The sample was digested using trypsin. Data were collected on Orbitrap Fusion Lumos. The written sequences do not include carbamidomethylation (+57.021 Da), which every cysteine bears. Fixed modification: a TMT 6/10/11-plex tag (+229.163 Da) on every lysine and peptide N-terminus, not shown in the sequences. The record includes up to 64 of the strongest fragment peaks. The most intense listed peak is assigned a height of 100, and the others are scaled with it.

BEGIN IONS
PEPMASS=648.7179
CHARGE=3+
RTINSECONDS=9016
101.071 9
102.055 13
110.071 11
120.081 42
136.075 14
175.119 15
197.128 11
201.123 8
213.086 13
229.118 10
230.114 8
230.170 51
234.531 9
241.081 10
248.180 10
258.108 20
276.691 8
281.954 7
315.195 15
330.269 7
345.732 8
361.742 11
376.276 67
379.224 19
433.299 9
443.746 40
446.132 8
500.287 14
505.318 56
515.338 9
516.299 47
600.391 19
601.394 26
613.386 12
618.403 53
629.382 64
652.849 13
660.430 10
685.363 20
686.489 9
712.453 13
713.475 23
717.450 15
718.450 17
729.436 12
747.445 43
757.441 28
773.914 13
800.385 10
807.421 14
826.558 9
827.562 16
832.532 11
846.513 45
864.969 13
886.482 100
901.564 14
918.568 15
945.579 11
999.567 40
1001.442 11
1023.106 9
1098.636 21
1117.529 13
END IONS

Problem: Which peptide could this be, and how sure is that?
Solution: SQALQELVVELEK, probability 99%

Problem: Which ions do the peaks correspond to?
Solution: 376.276 y1, 505.318 y2, 618.403 y3, 747.445 y4, 846.513 y5, 945.579 y6, 516.299 b3, 629.382 b4, 757.441 b5, 886.482 b6, 999.567 b7, 1098.636 b8, 600.391 y3-18, 729.436 y4-18, 201.123 VE-28 internal, 229.118 VE internal, 230.114 QE-28 internal, 258.108 QE internal, 101.071 imm. Q, 102.055 imm. E, 230.170 cleaved tag

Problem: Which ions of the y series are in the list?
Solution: y1, y2, y3, y4, y5 and y6.

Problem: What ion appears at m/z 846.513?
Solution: The m/z 846.513 peak is y5, meaning the last 5 residues (VELEK), charge 1+.